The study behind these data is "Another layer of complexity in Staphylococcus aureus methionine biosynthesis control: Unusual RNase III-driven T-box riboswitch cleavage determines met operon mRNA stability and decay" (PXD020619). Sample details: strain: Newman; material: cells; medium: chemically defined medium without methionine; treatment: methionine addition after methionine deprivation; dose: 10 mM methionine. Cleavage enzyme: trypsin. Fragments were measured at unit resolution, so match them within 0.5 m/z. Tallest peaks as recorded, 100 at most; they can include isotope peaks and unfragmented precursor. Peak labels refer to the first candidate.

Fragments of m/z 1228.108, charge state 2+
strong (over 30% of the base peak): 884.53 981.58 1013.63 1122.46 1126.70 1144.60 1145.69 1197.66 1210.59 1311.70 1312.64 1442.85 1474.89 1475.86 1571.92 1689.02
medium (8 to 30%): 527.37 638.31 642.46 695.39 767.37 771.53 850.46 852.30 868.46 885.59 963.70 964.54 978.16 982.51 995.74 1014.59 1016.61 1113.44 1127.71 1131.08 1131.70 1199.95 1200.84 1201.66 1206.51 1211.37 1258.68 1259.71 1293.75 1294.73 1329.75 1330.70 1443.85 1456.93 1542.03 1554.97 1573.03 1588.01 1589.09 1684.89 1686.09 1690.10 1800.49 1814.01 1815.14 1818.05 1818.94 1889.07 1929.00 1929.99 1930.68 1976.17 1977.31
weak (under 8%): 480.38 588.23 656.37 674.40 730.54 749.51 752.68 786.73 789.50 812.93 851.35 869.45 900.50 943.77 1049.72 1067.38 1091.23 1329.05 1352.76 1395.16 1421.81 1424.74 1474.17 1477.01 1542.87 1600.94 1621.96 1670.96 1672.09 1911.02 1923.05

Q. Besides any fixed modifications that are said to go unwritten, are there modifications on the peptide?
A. Yes, this peptide has a heavy SILAC label on K23.

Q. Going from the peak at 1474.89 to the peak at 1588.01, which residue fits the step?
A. Peak-to-peak difference 113.12; matches leucine or isoleucine (L/I), residue mass 113.08.

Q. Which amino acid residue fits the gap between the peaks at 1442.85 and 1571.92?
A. The residue matching the gap of 129.07 is glutamate (E), residue mass 129.04.

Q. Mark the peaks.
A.
1311.70 → y12
1474.89 → y13
981.58 → b10
884.53 → y8
1475.86 → y13 iso1
1013.63 → y9
1689.02 → y15
1144.60 → b11
1126.70 → y10
1442.85 → b14
1197.66 → y11
1571.92 → b15
1312.64 → y12 iso1
1588.01 → y14
1818.05 → y16
1976.17 → y18
1690.10 → y15 iso1
642.46 → y6
1329.75 → b13
1684.89 → b16
868.46 → b9
767.37 → b8
963.70 → b10-H2O
1977.31 → y18 iso1
1258.68 → b12
982.51 → b10 iso1
771.53 → y7
1131.08 → y21²⁺
1818.94 → y16 iso1
964.54 → b10-H2O iso1
638.31 → b7
1573.03 → b15 iso1
1929.00 → b18
850.46 → b9-H2O
1589.09 → y14 iso1
1294.73 → y12-NH3
527.37 → y5
885.59 → y8 iso1
1127.71 → y10 iso1
1443.85 → b14 iso1
1259.71 → b12 iso1
1199.95 → y22²⁺
1814.01 → b17
1293.75 → y12-H2O
1889.07 → y17
1014.59 → y9 iso1
1330.70 → b13 iso1
1929.99 → b18 iso1
1670.96 → y15-H2O
1672.09 → y15-H2O iso1
869.45 → b9 iso1
480.38 → b5
749.51 → b8-H2O
851.35 → b9-H2O iso1
1911.02 → b18-H2O
1424.74 → b14-H2O

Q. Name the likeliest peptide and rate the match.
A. GHIGDSAETLYNALELEDTLGTK[Label:13C(6)15N(2)]
Match confidence: very high, 99%